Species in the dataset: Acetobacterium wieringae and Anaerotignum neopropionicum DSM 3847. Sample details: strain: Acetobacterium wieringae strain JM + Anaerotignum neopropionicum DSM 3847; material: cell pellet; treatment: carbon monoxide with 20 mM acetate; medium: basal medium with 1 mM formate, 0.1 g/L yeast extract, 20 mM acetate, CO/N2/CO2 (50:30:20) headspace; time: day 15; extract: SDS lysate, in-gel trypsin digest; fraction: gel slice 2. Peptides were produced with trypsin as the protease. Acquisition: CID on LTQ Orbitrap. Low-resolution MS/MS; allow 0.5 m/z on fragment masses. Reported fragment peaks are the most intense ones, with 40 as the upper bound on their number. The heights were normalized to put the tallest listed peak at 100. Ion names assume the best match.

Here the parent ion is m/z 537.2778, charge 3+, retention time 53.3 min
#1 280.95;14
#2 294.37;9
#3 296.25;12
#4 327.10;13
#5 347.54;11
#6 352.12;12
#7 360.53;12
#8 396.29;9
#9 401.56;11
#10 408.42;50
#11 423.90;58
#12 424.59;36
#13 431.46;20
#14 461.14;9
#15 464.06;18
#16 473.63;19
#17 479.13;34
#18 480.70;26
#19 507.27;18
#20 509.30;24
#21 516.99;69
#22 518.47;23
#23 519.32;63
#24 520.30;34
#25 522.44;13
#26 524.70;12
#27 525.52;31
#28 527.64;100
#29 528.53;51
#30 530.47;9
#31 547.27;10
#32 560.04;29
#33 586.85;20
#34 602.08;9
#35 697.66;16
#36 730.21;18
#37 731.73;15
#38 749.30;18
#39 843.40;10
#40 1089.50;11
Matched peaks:
y3 408.42
y6 749.30
y9++ 516.99
y12++ 697.66
b4 479.13
b10 1089.50
b11++ 602.08
b4-H2O 461.14
b7-H2O 730.21
b8-H2O 843.40
b8++ or y7++ 431.46
Possible peptides:
1) ESDFVGIIDLLNM(ox)K [99%]
Backbone bonds with an ion: 6 of 13 | From protein: Elongation factor G (fusA_2, A0A1F2PEN7) | Position in protein: 169-182 | Taxon: Acetobacterium wieringae